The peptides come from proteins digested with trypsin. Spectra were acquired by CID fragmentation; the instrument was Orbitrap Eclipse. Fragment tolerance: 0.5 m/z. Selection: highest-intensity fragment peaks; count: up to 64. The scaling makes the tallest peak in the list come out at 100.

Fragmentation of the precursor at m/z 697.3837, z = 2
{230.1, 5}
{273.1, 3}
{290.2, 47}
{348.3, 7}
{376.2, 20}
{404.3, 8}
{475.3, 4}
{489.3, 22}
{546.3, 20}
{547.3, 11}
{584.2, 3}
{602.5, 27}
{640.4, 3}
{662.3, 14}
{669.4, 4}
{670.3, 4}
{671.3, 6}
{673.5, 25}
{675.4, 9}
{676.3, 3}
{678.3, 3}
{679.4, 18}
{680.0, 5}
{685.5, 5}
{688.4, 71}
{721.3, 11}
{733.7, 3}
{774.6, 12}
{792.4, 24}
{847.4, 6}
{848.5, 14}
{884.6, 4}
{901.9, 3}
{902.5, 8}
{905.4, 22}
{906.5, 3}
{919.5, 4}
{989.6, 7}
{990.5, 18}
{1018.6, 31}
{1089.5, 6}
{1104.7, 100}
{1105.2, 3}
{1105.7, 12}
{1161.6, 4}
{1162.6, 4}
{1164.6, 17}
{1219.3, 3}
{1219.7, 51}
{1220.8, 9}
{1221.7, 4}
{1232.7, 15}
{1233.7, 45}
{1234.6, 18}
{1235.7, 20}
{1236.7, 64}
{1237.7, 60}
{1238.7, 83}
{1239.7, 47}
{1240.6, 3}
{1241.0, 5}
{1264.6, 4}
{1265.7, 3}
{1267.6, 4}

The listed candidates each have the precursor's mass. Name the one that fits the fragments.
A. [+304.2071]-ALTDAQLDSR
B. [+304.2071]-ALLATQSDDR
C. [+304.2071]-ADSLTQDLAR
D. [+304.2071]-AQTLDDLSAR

It's B: [+304.2071]-ALLATQSDDR.

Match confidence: 99%
Ions assigned: 1104.7 (b(8)); 688.4 (p-H2O++); 1219.7 (b(9)); 290.2 (y(2)); 1018.6 (y(9)); 602.5 (b(3)); 673.5 (b(4)); 792.4 (y(7)); 905.4 (y(8)); 489.3 (b(2)); 376.2 (b(1)); 774.6 (b(5)); 721.3 (y(6)); 1220.8 (b(9) isotope); 902.5 (b(6)); 989.6 (b(7)); 348.3 (a(1)); 475.3 (y(4)-NH3); 884.6 (b(6)-H2O); 906.5 (y(8) isotope); 273.1 (y(2)-NH3)